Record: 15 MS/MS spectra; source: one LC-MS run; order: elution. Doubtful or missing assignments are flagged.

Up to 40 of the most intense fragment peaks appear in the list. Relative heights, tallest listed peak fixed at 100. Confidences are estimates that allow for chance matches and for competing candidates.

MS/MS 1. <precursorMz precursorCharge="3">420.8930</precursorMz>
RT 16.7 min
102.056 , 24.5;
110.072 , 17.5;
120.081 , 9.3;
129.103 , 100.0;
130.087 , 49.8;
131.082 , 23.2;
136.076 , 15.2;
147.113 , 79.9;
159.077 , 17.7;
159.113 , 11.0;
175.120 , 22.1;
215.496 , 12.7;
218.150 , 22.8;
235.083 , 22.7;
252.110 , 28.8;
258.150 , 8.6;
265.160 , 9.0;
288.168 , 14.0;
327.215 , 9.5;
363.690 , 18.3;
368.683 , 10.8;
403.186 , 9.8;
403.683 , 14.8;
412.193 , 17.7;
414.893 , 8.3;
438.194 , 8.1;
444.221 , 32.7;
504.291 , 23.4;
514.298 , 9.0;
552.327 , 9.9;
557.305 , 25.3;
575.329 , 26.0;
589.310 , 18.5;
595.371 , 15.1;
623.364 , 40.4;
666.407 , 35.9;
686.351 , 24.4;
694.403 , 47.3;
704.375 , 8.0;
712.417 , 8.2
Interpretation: TRGEIEASNKR
Probability correct: 99%
Molecular formula: C50H89N19O19; Monoisotopic mass: 1259.6582 Da; Protein: Cation-transporting P-type ATPase N-terminal domain-containing protein (Esi_0016_0197, D7FLP6); Position in protein: 558-568; Stretches of unproven order: T1-E4, S8-K10
What each peak is:
immonium E	102.056
y1	175.120
y5++	288.168
prec-H2O+++	414.893
b4	444.221
y4	504.291
b5	557.305
y5	575.329
b6	686.351
y6	704.375

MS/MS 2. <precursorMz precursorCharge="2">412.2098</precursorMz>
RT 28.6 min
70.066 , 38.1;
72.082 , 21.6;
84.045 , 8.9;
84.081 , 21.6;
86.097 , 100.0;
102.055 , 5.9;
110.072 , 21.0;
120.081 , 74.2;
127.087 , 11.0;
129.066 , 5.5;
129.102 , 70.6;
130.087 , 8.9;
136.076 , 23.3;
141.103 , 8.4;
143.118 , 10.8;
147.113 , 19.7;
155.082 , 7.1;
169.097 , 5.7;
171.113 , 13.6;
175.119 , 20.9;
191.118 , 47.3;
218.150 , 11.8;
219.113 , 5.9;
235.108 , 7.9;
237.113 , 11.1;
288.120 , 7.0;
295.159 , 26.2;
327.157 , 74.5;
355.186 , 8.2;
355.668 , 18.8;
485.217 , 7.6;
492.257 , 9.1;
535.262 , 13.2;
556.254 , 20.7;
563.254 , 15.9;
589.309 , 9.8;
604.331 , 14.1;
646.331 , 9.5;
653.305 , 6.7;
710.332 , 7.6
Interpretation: LGPAM[Oxidation]YR
Probability correct: 99%
Molecular formula: C36H58N10O10S; Monoisotopic mass: 822.4058 Da; Protein: Rubredoxin-like domain-containing protein (Esi_0069_0074, D8LRN9); Position in protein: 209-215; Stretches of unproven order: M5-Y6
What each peak is:
immonium P	70.066
immonium L/I	86.097
internal-GP-CO	127.087
immonium Y	136.076
internal-PA-CO	141.103
a2	143.118
internal-GP	155.082
internal-PA	169.097
b2	171.113
y1	175.119
y5-CH4SO++	295.159
y5++	327.157
y6++	355.668
y3	485.217
y4-CH4SO	492.257
y4	556.254
y5-CH4SO	589.309
y6-CH4SO	646.331
y5	653.305
y6	710.332

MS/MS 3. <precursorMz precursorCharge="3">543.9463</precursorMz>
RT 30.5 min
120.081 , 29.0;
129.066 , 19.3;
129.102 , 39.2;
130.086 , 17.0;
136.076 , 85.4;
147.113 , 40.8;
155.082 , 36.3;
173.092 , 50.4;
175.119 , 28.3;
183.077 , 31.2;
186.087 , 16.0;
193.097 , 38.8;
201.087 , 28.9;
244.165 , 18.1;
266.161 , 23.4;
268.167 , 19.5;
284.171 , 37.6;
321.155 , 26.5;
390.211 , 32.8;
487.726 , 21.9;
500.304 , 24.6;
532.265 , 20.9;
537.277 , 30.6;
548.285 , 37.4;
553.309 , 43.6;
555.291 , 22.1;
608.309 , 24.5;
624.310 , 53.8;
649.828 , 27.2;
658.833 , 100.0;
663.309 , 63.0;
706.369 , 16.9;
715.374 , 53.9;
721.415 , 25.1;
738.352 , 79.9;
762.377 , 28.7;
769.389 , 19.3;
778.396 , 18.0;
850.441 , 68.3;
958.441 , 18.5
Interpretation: EAITRPAEVDYTHK
Probability correct: 99%
Molecular formula: C71H112N20O24; Monoisotopic mass: 1628.8158 Da; Protein: Elongation factor G, mitochondrial (PEFG, D8LFY4); Position in protein: 557-570; Stretches of unproven order: E1-A2, R5-E8, Y11-T12
What each peak is:
y1-H2O	129.102
y1-NH3	130.086
immonium Y	136.076
y1	147.113
a2	173.092
b2-H2O	183.077
b2	201.087
y2-H2O	266.161
y2	284.171
y4	548.285
b5-H2O	553.309
y10++	608.309
y11-H2O++	649.828
y11++	658.833
y5	663.309
y12-H2O++	706.369
y12++	715.374
y6	762.377
b8-H2O	850.441
Another precursor seems to contribute: GAGYNSFSGAR [z=2] - b2 129.066, y1 175.119, b3 186.087, y4 390.211, y5 537.277, y6 624.310, y7 738.352, y9 958.441

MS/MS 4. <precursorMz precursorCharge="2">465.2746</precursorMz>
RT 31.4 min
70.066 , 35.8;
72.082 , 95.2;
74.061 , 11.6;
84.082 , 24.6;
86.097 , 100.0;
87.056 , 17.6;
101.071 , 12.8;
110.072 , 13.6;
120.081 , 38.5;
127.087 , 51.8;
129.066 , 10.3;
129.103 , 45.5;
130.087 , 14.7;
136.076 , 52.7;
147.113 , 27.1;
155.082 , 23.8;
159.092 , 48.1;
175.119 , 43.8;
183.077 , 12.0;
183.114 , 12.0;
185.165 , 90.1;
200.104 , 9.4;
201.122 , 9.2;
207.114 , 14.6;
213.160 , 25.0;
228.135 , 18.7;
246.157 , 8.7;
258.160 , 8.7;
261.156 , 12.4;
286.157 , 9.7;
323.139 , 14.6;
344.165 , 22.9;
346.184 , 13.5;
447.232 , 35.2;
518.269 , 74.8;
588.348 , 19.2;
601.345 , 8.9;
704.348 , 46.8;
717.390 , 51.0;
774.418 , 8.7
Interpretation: LVENTVVR
Probability correct: 90%
Molecular formula: C40H72N12O13; Monoisotopic mass: 928.5342 Da; Protein: Uncharacterized protein (Esi_0000_0222, D8LB37); Position in protein: 251-258; Stretches of unproven order: L1-V2, N4-V7
What each peak is:
immonium V	72.082
immonium T	74.061
immonium L/I	86.097
immonium N	87.056
y1	175.119
a2	185.165
b2	213.160
y5	588.348
y6	717.390
Another precursor seems to contribute: GAVWATGNR [z=2] - b2 129.066, b3 228.135, y3 346.184, y4 447.232, y5 518.269, y6 704.348

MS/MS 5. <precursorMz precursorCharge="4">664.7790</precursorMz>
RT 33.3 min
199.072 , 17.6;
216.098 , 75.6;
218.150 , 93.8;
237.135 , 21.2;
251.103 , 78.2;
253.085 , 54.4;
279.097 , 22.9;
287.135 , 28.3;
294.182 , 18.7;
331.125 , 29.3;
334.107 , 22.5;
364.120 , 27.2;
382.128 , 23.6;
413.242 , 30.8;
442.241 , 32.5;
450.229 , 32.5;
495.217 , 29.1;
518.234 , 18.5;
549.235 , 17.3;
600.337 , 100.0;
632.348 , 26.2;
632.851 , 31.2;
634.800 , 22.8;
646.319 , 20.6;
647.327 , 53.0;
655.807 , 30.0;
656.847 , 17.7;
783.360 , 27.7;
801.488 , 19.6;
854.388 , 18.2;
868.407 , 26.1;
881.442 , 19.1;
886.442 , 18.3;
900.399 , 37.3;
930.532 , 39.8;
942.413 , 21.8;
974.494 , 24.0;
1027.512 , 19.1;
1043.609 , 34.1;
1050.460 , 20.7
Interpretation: SQDYDTM[Oxidation]SM[Oxidation]AYRPSHADATYDAK
Probability correct: 90%
Molecular formula: C110H162N30O43S2; Monoisotopic mass: 2655.0853 Da; Protein: chorismate synthase (Esi_0031_0082, D8LKW5); Position in protein: 135-157; Stretches of unproven order: S1-Q2, Y4-M7, S8-H15, D17-D21, A22-K23
What each peak is:
b2-NH3	199.072
b2	216.098
y2	218.150
b3	331.125
internal-DTM[Oxidation]	364.120
y7	783.360
y8	854.388
y16-CH4SO++	868.407
y16++	900.399
Another precursor seems to contribute: TGQIEKDIVAGAK [z=2] - b3 287.135, y8 801.488, y9 930.532, y10 1043.609

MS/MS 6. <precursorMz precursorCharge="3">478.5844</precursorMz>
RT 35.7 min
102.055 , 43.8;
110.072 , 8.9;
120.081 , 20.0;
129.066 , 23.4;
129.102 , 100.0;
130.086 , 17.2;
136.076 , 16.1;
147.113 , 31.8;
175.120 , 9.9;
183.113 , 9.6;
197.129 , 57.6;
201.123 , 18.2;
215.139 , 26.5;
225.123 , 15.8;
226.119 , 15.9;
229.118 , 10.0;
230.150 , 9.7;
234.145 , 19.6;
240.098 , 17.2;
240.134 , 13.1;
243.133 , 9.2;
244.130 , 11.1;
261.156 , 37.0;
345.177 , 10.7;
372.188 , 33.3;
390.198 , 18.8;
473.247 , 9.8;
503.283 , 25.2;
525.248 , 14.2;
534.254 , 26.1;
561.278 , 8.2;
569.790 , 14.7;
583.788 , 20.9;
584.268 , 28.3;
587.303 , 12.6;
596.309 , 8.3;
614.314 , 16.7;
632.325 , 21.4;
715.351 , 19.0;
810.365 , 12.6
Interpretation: EIEVEKETLESK
Probability correct: 90%
Molecular formula: C61H104N14O25; Monoisotopic mass: 1432.7297 Da; Protein: ABC transporter (Esi_0017_0096, D7FMK7); Position in protein: 157-168; Stretches of unproven order: E1-I2, E3-E10
What each peak is:
a1	102.055
y1-H2O	129.102
y1-NH3	130.086
y1	147.113
a2	215.139
b2-H2O	225.123
y2	234.145
b2	243.133
y3-H2O	345.177
y8-H2O++	473.247
y10-H2O++	587.303
y10++	596.309

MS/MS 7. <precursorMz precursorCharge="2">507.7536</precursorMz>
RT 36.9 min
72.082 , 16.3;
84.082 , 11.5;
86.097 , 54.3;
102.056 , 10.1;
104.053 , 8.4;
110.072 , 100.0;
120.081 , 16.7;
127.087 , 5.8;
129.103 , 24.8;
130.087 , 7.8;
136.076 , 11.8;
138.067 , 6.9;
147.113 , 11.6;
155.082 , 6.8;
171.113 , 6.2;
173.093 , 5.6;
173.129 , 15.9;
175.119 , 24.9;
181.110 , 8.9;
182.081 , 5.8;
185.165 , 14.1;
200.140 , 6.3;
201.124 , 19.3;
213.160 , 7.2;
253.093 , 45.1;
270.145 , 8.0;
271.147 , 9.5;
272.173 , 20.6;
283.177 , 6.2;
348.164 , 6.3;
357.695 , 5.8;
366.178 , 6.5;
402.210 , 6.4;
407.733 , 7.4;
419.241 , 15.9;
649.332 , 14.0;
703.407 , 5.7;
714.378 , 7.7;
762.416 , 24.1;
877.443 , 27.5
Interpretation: HDITEPFR
Probability correct: 99%
Molecular formula: C45H67N13O14; Monoisotopic mass: 1013.4930 Da; Protein: UDP-glucuronate decarboxylase (Esi_0946_0002, D7G944); Position in protein: 78-85; Stretches of unproven order: T4-E5, P6-F7
What each peak is:
immonium L/I	86.097
immonium E	102.056
immonium H	110.072
immonium F	120.081
y1	175.119
b2	253.093
b3-H2O	348.164
b3	366.178
y3-NH3	402.210
y3	419.241
y5	649.332
y6	762.416
y7	877.443

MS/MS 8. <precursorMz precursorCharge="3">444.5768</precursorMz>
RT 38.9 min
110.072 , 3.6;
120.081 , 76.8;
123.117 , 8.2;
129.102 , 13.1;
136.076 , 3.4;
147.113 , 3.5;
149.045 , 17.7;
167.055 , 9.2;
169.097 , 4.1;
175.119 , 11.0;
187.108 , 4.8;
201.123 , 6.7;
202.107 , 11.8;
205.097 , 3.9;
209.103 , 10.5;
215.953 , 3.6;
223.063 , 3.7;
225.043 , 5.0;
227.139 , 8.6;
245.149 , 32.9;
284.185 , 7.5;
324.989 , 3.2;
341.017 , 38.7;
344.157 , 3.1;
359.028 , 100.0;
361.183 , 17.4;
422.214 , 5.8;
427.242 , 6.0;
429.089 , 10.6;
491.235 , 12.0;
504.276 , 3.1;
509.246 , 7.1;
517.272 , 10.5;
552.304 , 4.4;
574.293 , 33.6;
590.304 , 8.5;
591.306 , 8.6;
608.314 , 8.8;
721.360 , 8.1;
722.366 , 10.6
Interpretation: DLKDLDKEVTR
Probability correct: 90%
Molecular formula: C56H98N16O21; Monoisotopic mass: 1330.7092 Da; Protein: threonine--tRNA ligase (Esi_0152_0057, D8LFY0); Position in protein: 272-282; Stretches of unproven order: D1-L2, K3-K7, E8-T10
What each peak is:
y1	175.119
a2	201.123
y4	504.276
y9++	552.304
Another precursor seems to contribute: AHGGVSVFGGVGER [z=3] - b2 209.103, y3 361.183, b5 422.214, b6 509.246, y5 517.272, y6 574.293, b7 608.314, y7 721.360

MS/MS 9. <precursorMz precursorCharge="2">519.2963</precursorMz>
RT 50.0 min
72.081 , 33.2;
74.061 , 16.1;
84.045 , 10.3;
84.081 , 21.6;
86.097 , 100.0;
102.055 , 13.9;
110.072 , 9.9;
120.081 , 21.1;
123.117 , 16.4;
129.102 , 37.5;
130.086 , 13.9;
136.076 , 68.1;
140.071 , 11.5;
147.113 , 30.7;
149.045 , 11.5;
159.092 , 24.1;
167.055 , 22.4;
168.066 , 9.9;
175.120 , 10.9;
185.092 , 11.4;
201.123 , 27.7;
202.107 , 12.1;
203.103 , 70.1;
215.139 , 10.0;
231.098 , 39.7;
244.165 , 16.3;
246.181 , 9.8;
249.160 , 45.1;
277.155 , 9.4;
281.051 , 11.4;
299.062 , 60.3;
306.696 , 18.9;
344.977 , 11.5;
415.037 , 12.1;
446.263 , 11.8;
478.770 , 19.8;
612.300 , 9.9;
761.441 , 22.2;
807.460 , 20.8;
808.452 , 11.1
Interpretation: LYTTIGLEK
Probability correct: 90%
Molecular formula: C48H80N10O15; Monoisotopic mass: 1036.5805 Da; Protein: Eukaryotic translation initiation factor 3 subunit L (eIF3l, D7FZE6); Position in protein: 425-433; Stretches of unproven order: L1-Y2, T3-I5, G6-E8
What each peak is:
immonium T	74.061
immonium E-H2O	84.045
immonium K-NH3	84.081
immonium L/I	86.097
immonium E	102.055
y1-H2O	129.102
y1-NH3	130.086
immonium Y	136.076
y1	147.113
a2	249.160
b2	277.155
y4	446.263
y7	761.441

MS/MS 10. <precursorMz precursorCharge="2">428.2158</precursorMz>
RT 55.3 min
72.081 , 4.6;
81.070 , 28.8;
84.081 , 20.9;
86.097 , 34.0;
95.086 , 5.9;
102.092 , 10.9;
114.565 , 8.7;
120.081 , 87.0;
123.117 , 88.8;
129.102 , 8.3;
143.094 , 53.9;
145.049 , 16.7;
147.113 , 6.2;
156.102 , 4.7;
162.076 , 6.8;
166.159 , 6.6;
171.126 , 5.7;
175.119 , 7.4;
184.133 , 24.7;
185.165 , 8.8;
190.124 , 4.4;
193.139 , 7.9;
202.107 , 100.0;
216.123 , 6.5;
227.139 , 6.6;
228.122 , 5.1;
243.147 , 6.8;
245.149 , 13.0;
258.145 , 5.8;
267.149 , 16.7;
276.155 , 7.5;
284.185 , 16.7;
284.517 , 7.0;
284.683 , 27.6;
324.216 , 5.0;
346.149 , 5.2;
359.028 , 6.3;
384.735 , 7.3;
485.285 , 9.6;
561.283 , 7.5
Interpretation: FFGIDEK
Probability correct: 95%
Molecular formula: C41H58N8O12; Monoisotopic mass: 854.4174 Da; Protein: L-type lectin-like domain-containing protein (Esi_0025_0050, D7FTE2); Position in protein: 139-145; Stretches of unproven order: G3-D5
What each peak is:
immonium K-NH3	84.081
immonium L/I	86.097
immonium F	120.081
y1-H2O	129.102
y1	147.113
y2-H2O	258.145
a2	267.149
y2	276.155
y5	561.283

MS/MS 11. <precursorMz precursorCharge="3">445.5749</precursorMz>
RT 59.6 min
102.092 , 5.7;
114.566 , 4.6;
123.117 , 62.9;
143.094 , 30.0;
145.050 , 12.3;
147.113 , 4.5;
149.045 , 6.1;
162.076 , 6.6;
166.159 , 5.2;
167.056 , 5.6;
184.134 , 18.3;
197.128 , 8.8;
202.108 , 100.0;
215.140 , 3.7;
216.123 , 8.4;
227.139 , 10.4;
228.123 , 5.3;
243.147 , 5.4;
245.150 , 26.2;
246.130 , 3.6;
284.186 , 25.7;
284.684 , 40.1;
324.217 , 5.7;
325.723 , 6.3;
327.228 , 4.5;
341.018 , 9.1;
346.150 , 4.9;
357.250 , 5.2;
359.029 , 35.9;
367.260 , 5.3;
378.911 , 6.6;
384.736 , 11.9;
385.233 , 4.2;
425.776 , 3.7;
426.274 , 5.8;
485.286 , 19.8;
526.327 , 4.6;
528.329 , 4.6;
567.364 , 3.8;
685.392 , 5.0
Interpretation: EISPWHDIPLK
Probability correct: 60%
Not ruled out: something else (40%)
What each peak is:
y1	147.113
a2	215.140
y3	357.250

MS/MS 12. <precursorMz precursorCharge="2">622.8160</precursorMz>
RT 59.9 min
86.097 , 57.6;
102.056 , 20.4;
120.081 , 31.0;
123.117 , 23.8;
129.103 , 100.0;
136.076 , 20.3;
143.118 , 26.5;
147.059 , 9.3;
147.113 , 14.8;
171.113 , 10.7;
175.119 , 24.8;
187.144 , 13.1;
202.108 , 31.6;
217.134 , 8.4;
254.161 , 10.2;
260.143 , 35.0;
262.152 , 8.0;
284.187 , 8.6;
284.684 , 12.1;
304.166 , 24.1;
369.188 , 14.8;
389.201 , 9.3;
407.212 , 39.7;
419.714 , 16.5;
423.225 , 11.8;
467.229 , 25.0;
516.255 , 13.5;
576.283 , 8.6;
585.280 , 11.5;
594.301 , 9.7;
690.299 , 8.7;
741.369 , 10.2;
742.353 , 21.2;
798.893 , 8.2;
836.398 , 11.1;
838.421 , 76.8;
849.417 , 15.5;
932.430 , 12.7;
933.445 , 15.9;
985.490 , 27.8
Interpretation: MKFPFFSNAR
Probability correct: 99%
Molecular formula: C59H85N15O13S; Monoisotopic mass: 1243.6172 Da; Protein: CbbX protein (cbbX, D8LPQ0); Position in protein: 350-359; Stretches of unproven order: M1-K2, F6-A9
What each peak is:
immonium F	120.081
y1	175.119
b2	260.143
b3-H2O	389.201
b3	407.212
y7++	419.714
y5	594.301
y6	741.369
y7	838.421
y8	985.490

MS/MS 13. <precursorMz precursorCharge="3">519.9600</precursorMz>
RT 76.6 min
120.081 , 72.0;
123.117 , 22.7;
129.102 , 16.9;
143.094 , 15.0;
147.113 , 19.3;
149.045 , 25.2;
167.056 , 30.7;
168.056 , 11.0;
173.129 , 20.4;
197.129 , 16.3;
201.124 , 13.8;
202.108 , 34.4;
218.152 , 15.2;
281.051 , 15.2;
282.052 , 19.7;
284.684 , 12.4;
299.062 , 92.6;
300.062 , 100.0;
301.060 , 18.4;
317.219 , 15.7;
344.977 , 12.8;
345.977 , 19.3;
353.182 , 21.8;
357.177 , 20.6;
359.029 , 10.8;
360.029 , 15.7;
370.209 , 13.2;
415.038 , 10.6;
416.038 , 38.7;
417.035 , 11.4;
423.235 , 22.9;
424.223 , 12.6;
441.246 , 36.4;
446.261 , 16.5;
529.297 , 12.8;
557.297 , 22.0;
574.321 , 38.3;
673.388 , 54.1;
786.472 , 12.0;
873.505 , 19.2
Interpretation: QIQAPFSLVQEVAK
Probability correct: 99%
Molecular formula: C71H116N18O21; Monoisotopic mass: 1556.8562 Da; Protein: pyridoxal 5'-phosphate synthase (glutamine hydrolyzing) (Esi_0185_0038, D7FP46); Position in protein: 182-195; Stretches of unproven order: Q1-Q3, P5-F6
What each peak is:
immonium F	120.081
y1-H2O	129.102
y1	147.113
y2-NH3	201.124
y2	218.152
y3	317.219
b3-NH3	353.182
internal-VQE	357.177
b3	370.209
b4-H2O	423.235
b4-NH3	424.223
b4	441.246
y4	446.261
y5-NH3	557.297
y5	574.321
y6	673.388
y7	786.472
y8	873.505

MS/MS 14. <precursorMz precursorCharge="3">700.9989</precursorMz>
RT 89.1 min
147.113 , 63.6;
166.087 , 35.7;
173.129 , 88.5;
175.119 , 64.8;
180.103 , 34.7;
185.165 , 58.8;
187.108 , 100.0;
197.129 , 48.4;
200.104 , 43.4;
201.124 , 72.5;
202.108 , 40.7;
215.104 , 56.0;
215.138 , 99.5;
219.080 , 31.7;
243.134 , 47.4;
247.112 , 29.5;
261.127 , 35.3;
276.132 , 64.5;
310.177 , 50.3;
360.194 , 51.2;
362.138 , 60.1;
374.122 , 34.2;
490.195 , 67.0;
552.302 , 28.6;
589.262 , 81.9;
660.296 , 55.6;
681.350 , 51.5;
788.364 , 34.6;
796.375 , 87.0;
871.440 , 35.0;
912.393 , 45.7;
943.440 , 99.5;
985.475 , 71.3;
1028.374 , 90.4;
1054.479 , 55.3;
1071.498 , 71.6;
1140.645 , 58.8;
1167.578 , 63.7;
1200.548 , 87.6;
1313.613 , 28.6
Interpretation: DVM[Oxidation]AGVAQLEQFDEELYK
Probability correct: 99%
Molecular formula: C92H141N21O33S; Monoisotopic mass: 2099.9721 Da; Protein: serine--tRNA ligase (Esi_0243_0011, D7FT02); Position in protein: 203-220; Stretches of unproven order: D1-V2, A4-G5, E15-L16
What each peak is:
y1	147.113
a2	187.108
internal-AQ	200.104
b2	215.104
internal-LE-CO	215.138
internal-M[Oxidation]A	219.080
internal-LE	243.134
internal-VM[Oxidation]	247.112
internal-QF	276.132
y2	310.177
b3	362.138
internal-DEE	374.122
b5	490.195
y4	552.302
b6	589.262
b7	660.296
y5	681.350
b8	788.364
y6	796.375
y7	943.440
y8-NH3	1054.479
y8	1071.498
y9	1200.548
y10	1313.613

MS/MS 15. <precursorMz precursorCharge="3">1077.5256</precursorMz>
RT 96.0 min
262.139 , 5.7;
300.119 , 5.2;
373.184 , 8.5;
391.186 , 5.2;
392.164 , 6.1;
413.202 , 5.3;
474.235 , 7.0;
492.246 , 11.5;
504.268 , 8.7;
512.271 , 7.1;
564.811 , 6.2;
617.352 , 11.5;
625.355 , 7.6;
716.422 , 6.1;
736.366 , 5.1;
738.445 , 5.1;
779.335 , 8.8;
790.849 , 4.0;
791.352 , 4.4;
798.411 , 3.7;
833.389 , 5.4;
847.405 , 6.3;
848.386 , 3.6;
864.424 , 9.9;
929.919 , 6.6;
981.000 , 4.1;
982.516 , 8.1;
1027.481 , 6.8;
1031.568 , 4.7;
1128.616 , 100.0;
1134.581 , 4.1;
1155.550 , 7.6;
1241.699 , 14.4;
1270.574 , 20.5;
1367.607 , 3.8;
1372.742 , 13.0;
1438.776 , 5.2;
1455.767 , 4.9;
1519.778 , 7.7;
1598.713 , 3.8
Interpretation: KDFTPFQYQDPSGSLM[Oxidation]MLPSDIVLLEDK
Probability correct: 99%
Molecular formula: C145H224N32O47S2; Monoisotopic mass: 3229.5563 Da; Protein: Cytochrome c peroxidase, mitochondrial (Esi_0009_0009, D8LTK5); Position in protein: 290-317; Stretches of unproven order: K1-T4, P5-F6, P11-S14, S20-I22, D27-K28
What each peak is:
y2	262.139
internal-DPS	300.119
b3-H2O	373.184
y3	391.186
internal-LPSD	413.202
b4-H2O	474.235
b4	492.246
y4	504.268
internal-PSDIV	512.271
y10++	564.811
y5	617.352
internal-PSDIVL	625.355
y6	716.422
b6	736.366
internal-PFQYQD	779.335
b14-H2O++	790.849
b14-NH3++	791.352
b7-NH3	847.405
b7	864.424
b16++	929.919
y18++	981.000
b8	1027.481
y9	1031.568
y10	1128.616
b9	1155.550
y11	1241.699
b10	1270.574
y12	1372.742
y13	1519.778
b14	1598.713

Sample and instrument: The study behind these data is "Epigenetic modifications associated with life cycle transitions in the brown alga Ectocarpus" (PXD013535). Sample species: Ectocarpus siliculosus. Experimental condition: strain: Ec32; material: histones from isolated nuclei; extract: acid-extracted histones, SDS-PAGE gel band, protease digest. Digest: trypsin. Fragmentation by HCD; spectra measured on Q Exactive HF-X.